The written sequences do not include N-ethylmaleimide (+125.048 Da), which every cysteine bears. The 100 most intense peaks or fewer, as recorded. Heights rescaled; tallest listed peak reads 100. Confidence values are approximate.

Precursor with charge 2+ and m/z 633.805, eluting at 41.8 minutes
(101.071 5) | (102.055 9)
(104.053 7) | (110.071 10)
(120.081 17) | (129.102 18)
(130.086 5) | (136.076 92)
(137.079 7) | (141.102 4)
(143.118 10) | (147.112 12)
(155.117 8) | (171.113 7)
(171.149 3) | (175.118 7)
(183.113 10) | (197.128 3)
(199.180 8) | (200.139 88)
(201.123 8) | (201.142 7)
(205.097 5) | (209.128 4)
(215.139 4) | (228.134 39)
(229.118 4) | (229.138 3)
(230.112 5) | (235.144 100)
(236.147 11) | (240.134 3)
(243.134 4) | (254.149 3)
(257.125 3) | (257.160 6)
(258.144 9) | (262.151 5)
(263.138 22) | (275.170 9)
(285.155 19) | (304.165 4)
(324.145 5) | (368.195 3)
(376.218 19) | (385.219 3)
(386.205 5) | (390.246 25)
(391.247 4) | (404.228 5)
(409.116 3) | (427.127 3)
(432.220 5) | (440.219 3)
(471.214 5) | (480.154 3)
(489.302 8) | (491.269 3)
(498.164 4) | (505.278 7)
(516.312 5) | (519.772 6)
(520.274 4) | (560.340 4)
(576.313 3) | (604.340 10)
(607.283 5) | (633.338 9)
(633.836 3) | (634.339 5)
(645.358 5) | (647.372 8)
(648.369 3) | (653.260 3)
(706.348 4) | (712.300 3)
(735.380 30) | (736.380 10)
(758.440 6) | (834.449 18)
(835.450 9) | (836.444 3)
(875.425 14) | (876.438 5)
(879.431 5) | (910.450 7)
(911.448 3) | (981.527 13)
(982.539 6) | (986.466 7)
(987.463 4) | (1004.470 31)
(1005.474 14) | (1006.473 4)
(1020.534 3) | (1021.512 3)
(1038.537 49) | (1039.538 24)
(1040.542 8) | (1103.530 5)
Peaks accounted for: 147.112 (y1 +K) | 275.170 (y2 +Q) | 376.218 (y3 +T) | 489.302 (y4 +L) | 560.340 (y5 +A) | 647.372 (y6 +S) | 875.425 (y7 +C) | 1004.470 (y8 +E) | 1103.530 (y9 +V) | 263.138 (b2 +YV) | 129.102 (y1-H2O) | 130.086 (y1-NH3) | 257.160 (y2-H2O) | 258.144 (y2-NH3) | 986.466 (y8-H2O) | 235.144 (a2) | 101.071 (Imm-Q) | 102.055 (Imm-E) | 136.076 (Imm-Y) | 137.079 (Imm-Y M+1) | 236.147 (a2 M+1) | 987.463 (y8-H2O M+1) | 1005.474 (y8 M+1) | 1006.473 (y8 M+2)
Proposed peptide: YVECSALTQK (99%)
Modified residues: only the fixed ones; Theoretical neutral mass: 1265.5962 Da; Intensity explained: 39%; Cleavages seen: 9 of 9; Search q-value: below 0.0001; Neutral mass: 1265.595 Da
Likely also present: LLGHQQSDMELEIQQK, 3+, precursor 632.99. Ions: 516.312 (y4) | 645.358 (y5) | 758.440 (y6) | 879.431 (b8)

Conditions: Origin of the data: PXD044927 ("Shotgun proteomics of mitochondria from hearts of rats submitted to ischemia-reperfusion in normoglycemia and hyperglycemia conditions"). Origin (species): Rattus norvegicus. The sample: material: cardiac mitochondria; treatment: ex vivo ischemia-reperfusion; medium: hyperglycemic Krebs-Henseleit buffer. Cleavage enzyme: trypsin. The spectra were recorded on Q Exactive HF.